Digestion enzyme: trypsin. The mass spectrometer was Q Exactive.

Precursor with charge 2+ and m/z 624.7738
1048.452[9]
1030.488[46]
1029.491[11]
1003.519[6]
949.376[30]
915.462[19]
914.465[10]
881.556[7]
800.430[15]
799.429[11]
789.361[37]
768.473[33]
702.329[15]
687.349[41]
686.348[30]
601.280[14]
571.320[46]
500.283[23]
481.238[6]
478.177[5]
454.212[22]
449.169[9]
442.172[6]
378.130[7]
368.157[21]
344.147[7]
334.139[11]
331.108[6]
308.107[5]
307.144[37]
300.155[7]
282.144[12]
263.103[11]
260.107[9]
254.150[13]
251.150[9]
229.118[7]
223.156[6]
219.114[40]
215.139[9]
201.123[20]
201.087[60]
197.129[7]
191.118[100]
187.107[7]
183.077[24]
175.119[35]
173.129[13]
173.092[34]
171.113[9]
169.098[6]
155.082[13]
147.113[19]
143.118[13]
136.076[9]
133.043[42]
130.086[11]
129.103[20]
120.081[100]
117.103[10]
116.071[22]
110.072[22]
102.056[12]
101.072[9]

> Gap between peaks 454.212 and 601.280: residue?
The two peaks differ by 147.068; this matches phenylalanine (F), residue mass 147.068.

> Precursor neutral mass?
Using (m/z − 1.00728) × 2, the mass is 1247.533 Da.

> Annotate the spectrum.
147.113 is y1 +K; 307.144 is y2 +C(+57.02); 454.212 is y3 +F; 601.280 is y4 +F; 702.329 is y5 +T; 789.361 is y6 +S; 1048.452 is y8 +VC(+57.02); 201.087 is b2 +EA; 300.155 is b3 +V; 129.103 is y1-H2O; 130.086 is y1-NH3; 183.077 is b2-H2O; 282.144 is b3-H2O; 442.172 is b4-H2O; 102.056 is a1; 173.092 is a2; 120.081 is imm. F; 133.043 is imm. C(cam)

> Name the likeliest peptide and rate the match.
EAVC(+57.02)STFFC(+57.02)K
Probability: 99%
Other contenders: none close
Looks chimeric with: AFDDLDAPVER, 2+, precursor 624.30. Ions: 175.119 is y1; 219.114 is b2; 334.139 is b3; 449.169 is b4; 500.283 is y4; 571.320 is y5; 686.348 is y6; 799.429 is y7; 1029.491 is y9